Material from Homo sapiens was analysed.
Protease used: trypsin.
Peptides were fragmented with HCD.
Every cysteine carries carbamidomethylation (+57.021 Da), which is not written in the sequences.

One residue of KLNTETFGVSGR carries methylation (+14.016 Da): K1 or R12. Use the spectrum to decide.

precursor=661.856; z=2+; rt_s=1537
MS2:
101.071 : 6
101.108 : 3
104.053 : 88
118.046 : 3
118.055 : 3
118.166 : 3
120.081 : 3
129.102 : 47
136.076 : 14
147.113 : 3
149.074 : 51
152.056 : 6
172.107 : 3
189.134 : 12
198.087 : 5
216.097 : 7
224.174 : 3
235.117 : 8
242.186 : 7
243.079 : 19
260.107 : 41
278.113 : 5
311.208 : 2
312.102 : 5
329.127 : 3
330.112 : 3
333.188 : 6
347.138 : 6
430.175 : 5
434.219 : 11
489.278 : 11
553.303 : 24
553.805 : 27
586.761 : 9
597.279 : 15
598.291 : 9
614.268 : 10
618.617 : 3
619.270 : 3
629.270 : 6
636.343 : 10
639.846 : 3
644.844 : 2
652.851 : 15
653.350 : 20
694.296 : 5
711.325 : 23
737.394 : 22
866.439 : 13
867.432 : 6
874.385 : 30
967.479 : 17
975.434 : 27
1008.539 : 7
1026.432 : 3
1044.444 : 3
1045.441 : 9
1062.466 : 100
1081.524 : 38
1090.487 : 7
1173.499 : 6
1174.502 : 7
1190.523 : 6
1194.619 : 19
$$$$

site: R12 | peptide: KLNTETFGVSGR(+14.02). When tested against y7+ at 737.394, y10+ at 1081.524 and y11+ at 1194.619, the placement at R12 holds and the placement at K1 does not.

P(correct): 99%
Fragment ions:
m/z 101.108: a1+
m/z 120.081: Imm-F
m/z 172.107: y1-NH3+
m/z 189.134: y1+
m/z 224.174: b2-H2O+
m/z 242.186: b2+
m/z 333.188: y3+
m/z 489.278: y5+
m/z 636.343: y6+
m/z 652.851: prec-H2O++
m/z 653.350: prec-NH3++
m/z 737.394: y7+
m/z 866.439: y8+
m/z 967.479: y9+
m/z 1081.524: y10+
m/z 1194.619: y11+